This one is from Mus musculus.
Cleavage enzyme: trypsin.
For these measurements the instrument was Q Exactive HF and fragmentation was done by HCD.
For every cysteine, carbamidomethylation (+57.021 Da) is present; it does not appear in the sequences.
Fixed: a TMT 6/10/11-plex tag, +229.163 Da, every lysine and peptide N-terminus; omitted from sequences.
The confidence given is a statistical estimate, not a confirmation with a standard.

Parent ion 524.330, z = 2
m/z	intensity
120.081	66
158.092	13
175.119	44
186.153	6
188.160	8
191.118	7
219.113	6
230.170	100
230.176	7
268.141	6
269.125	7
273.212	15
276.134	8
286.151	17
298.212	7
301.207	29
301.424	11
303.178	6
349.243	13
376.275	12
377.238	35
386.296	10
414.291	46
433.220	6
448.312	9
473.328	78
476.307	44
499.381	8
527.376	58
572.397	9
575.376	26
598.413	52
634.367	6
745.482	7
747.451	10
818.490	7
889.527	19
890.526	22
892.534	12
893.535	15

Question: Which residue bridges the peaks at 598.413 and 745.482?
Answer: The spacing of 147.069 matches phenylalanine (F), whose residue mass is 147.068.

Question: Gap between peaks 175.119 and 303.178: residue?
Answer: The interval measures 128.059 and matches glutamine (Q), residue mass 128.059.

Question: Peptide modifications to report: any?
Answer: Modifications to report: none.

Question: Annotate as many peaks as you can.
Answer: 175.119 (y1 +R), 303.178 (y2 +Q), 634.367 (y5 +LAF), 747.451 (y6 +L), 301.207 (b1 +A), 414.291 (b2 +L), 527.376 (b3 +L), 598.413 (b4 +A), 745.482 (b5 +F), 158.092 (y1-NH3), 286.151 (y2-NH3), 433.220 (y3-NH3), 273.212 (a1), 386.296 (a2), 499.381 (a3), 191.118 (internal AF-CO), 219.113 (internal AF), 276.134 (internal FQ), 298.212 (internal LLA), 120.081 (F immonium), 230.170 (tag ion)

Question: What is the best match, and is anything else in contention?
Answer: ALLAFQR (prob. 99%)

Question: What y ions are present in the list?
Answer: y1, y2, y5 and y6.

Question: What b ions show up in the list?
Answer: b1, b2, b3, b4 and b5.